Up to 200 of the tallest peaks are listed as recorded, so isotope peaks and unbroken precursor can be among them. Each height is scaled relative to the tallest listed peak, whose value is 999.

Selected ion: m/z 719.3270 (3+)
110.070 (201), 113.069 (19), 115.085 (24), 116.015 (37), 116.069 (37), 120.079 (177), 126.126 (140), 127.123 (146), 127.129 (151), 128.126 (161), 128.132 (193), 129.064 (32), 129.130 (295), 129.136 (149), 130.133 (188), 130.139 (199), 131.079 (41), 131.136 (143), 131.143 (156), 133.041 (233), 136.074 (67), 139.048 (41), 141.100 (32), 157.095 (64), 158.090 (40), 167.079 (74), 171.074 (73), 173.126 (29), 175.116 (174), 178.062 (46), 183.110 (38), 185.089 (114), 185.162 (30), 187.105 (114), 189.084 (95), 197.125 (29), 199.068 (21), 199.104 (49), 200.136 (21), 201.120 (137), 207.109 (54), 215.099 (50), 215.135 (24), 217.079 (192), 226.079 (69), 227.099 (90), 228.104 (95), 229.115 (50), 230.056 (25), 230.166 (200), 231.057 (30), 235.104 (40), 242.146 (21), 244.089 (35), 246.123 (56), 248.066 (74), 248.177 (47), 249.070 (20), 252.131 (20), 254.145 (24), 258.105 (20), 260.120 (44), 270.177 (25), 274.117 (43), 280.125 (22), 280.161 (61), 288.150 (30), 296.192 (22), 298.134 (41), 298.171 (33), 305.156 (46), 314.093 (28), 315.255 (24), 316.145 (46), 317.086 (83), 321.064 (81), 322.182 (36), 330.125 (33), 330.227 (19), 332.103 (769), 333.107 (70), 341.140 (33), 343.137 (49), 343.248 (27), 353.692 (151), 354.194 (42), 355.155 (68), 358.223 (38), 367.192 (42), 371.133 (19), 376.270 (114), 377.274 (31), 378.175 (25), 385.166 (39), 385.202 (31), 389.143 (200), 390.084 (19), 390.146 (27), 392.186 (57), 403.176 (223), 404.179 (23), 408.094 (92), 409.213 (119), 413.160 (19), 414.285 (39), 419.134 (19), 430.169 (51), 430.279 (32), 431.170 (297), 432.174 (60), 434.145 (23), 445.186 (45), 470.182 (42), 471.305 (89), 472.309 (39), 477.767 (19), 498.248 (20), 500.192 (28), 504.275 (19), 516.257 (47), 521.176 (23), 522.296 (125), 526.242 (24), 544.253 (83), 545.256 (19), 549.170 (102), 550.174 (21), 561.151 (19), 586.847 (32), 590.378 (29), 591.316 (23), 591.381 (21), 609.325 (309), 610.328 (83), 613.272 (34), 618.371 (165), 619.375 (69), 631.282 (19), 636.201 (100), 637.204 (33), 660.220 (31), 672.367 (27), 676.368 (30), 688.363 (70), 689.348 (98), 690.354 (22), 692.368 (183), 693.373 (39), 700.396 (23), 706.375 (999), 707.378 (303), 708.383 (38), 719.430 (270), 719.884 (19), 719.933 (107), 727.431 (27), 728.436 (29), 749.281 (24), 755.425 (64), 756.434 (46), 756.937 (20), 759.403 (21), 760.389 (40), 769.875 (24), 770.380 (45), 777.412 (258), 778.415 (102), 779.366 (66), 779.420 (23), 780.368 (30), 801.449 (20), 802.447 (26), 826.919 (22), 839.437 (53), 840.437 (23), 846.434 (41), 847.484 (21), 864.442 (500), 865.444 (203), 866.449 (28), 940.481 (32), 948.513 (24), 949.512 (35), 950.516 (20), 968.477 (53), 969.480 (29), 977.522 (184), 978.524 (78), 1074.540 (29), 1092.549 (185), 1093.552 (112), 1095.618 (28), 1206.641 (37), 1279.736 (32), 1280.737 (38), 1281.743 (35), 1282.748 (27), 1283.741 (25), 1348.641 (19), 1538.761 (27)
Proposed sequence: TDDVISC(+57.02)C(+57.02)LDLSAPSISFR (0.99)
Mods: carbamidomethylation on C7 and carbamidomethylation on C8
Intensity explained: 69%
Cleavages seen: 15 of 18
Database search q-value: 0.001
Protein: Ryanodine receptor 2 (Ryr2, E9Q401)
Protein positions: 751-769
Peaks accounted for:
  175.116 y_1 +R
  322.182 y_2 +F
  409.213 y_3 +S
  522.296 y_4 +I
  609.325 y_5 +S
  706.375 y_6 +P
  353.692 y_6²⁺
  777.412 y_7 +A
  864.442 y_8 +S
  977.522 y_9 +L
  1092.549 y_10 +D
  217.079 b_2 +TD
  332.103 b_3 +D
  431.170 b_4 +V
  544.253 b_5 +I
  631.282 b_6 +S
  158.090 y_1-NH3
  305.156 y_2-NH3
  392.186 y_3-NH3
  591.316 y_5-H2O
  688.363 y_6-H2O
  689.348 y_6-NH3
  759.403 y_7-H2O
  760.389 y_7-NH3
  846.434 y_8-H2O
  1074.540 y_10-H2O
  1348.641 y_12-NH3
  199.068 b_2-H2O
  314.093 b_3-H2O
  413.160 b_4-H2O
  526.242 b_5-H2O
  613.272 b_6-H2O
  189.084 a_2
  403.176 a_4
  516.257 a_5
  157.095 int PS-CO
  167.079 int PS-H2O
  173.126 int IS-CO
  183.110 int IS-H2O
  185.089 int PS
  187.105 int DV-CO
  201.120 int IS
  207.109 int SF-CO
  215.099 int DV
  229.115 int LD
  230.056 int SC(+57.02)-H2O
  231.057 int DD
  235.104 int SF
  246.123 int C(+57.02)L-CO
  248.066 int SC(+57.02)
  274.117 int C(+57.02)L
  280.161 int PSI-H2O
  288.150 int SIS
  298.134 int DLS-H2O
  298.171 int PSI
  316.145 int DLS
  321.064 int C(+57.02)C(+57.02)
  330.125 int DDV
  385.202 int PSIS
  389.143 int C(+57.02)LD
  390.084 int SC(+57.02)C(+57.02)-H2O
  408.094 int SC(+57.02)C(+57.02)
  434.145 int C(+57.02)C(+57.02)L
  521.176 int ISC(+57.02)C(+57.02)
  549.170 int C(+57.02)C(+57.02)LD
  120.079 imm. F
  133.041 imm. C(cam)
  126.126 tag reporter
  127.123 tag reporter
  127.129 tag reporter
  128.126 tag reporter
  128.132 tag reporter
  129.130 tag reporter
  129.136 tag reporter
  130.133 tag reporter
  130.139 tag reporter
  131.136 tag reporter
  131.143 tag reporter
  249.070 int SC(+57.02) 13C
  333.107 b_3 13C
  354.194 y_6²⁺ 13C
  390.146 int C(+57.02)LD 13C
  404.179 a_4 13C
  432.174 b_4 13C
  545.256 b_5 13C
  550.174 int C(+57.02)C(+57.02)LD 13C
  610.328 y_5 13C
  690.354 y_6-NH3 13C
  707.378 y_6 13C
  708.383 y_6 13C2
  778.415 y_7 13C
  779.420 y_7 13C2
  865.444 y_8 13C
  866.449 y_8 13C2
  978.524 y_9 13C
  1093.552 y_10 13C

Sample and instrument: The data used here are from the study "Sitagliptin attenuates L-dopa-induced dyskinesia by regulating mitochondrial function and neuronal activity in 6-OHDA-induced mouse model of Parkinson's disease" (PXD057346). Sample from Mus musculus. Experimental condition: run type: fraction series; material: striatum; mixed conditions: vehicle + L-dopa and sitagliptin + L-dopa; fraction: fraction 11. The protein sample was treated with trypsin for digestion. Instrument: Orbitrap Exploris 240; fragmentation: HCD.